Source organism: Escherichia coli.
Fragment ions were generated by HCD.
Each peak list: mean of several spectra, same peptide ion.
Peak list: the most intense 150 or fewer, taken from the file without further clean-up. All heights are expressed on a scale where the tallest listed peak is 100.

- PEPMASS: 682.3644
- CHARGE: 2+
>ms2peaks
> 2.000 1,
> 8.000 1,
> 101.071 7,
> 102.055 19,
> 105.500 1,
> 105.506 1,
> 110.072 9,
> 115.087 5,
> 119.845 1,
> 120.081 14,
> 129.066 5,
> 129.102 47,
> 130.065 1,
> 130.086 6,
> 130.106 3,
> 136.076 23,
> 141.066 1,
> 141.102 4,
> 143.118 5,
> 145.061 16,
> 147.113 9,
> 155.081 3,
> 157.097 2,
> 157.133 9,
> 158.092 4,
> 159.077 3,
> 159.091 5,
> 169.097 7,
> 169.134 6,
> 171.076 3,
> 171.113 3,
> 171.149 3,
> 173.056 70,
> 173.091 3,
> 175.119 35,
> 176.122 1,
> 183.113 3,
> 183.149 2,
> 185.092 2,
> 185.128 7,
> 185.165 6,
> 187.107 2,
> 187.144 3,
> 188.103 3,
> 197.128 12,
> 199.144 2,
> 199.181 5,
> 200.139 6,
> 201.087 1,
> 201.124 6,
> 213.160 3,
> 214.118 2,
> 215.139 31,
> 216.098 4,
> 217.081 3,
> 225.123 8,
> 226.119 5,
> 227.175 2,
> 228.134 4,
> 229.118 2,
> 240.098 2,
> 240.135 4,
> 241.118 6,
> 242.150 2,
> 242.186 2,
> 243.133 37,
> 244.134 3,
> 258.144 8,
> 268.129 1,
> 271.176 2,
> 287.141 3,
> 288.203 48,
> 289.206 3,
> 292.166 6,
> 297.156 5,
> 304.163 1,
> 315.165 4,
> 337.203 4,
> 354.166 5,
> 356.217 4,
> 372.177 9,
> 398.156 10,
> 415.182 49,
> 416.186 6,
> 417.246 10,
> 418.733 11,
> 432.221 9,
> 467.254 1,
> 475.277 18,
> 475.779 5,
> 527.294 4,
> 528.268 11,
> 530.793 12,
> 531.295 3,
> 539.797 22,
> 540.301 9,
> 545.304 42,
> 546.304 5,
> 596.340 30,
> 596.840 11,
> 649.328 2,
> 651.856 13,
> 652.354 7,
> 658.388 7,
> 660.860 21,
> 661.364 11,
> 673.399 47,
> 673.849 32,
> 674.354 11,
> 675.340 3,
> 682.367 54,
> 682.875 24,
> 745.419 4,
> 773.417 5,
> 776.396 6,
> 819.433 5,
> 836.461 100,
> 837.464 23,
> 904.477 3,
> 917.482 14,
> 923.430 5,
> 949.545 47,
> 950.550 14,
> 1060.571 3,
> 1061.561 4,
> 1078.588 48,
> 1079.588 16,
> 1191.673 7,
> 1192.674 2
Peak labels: y1 +R (175.119), y2 +L (288.203), y3 +E (417.246), y4 +Q (545.304), y5 +K (673.399), y5 2+ (337.203), y6 +Y (836.461), y6 2+ (418.733), y7 +I (949.545), y7 2+ (475.277), y8 +E (1078.588), y8 2+ (539.797), y9 +I (1191.673), y9 2+ (596.340), b1 +(+43.01)-E (173.056), b3 +IE (415.182), b4 +I (528.268), y1-NH3 (158.092), y2-NH3 (271.176), y4-H2O (527.294), y8-H2O (1060.571), y8-NH3 (1061.561), y8-H2O 2+ (530.793), b2-H2O (268.129), a1 (145.061), a2 (258.144), prec-NH3 2+ (673.849), prec 2+ (682.367), IE-CO internal (215.139), IE-H2O internal (225.123), IE internal (243.133), YK internal (292.166), IEI internal (356.217), imm. Q (101.071), imm. E (102.055), imm. Y (136.076), y1 isotope (176.122), IE internal isotope (244.134), y2 isotope (289.206), b3 isotope (416.186), y7 2+ isotope (475.779), y8-H2O 2+ isotope (531.295), y8 2+ isotope (540.301), y4 isotope (546.304), y9 2+ isotope (596.840), prec-NH3 2+ isotope (674.354), prec 2+ isotope (682.875), y6 isotope (837.464), y7 isotope (950.550), y8 isotope (1079.588), y9 isotope (1192.674)
Call: (+43.01)-EIEIYKQELR
Match confidence: 0.99
Not ruled out: -
Monoisotopic mass: 1362.7143 Da
Share of listed intensity explained: 71%
Backbone bonds with an ion: 9 of 9
Protein match: Phosphoenolpyruvate-protein phosphotransferase (ptsI, P08839)
Location: 405-414
Organism: Escherichia coli
Order not fixed by the main ion series: none